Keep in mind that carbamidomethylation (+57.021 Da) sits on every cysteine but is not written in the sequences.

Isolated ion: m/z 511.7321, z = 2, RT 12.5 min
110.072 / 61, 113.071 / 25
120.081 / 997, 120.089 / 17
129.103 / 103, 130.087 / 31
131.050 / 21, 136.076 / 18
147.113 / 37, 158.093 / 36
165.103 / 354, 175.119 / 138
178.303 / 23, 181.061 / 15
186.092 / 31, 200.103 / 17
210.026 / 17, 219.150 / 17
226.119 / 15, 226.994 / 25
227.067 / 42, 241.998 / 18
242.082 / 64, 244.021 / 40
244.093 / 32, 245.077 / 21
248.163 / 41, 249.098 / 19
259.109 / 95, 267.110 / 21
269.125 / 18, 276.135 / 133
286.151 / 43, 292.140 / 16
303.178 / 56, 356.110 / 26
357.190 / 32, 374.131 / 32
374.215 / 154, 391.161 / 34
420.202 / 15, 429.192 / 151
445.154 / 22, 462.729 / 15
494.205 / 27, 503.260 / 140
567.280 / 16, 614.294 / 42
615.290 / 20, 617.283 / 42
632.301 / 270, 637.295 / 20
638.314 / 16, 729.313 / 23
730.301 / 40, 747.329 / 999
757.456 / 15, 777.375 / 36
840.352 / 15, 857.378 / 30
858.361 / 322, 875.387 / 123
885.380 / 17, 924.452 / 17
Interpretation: FQDEEAQR [0.99]
Mods: none; Formula: C42H63N13O17; Measured neutral mass: 1021.450 Da; Residues whose order the peaks leave open: none
Annotation:
immonium F: 120.081
y1-NH3+: 158.093
y1+: 175.119
AQ internal: 200.103
DE-H2O internal: 227.067
QD internal: 244.093
DE internal: 245.077
b2-NH3+: 259.109
b2+: 276.135
y2-NH3+: 286.151
y2+: 303.178
y3-NH3+: 357.190
y3+: 374.215
b3+: 391.161
y7-H2O++: 429.192
y4+: 503.260
y5-H2O+: 614.294
y5+: 632.301
y6-H2O+: 729.313
y6-NH3+: 730.301
y6+: 747.329
y7-H2O+: 857.378
y7-NH3+: 858.361
y7+: 875.387

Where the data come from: The digestion used trypsin. The instrument was Orbitrap Fusion Lumos, and the fragmentation method was HCD.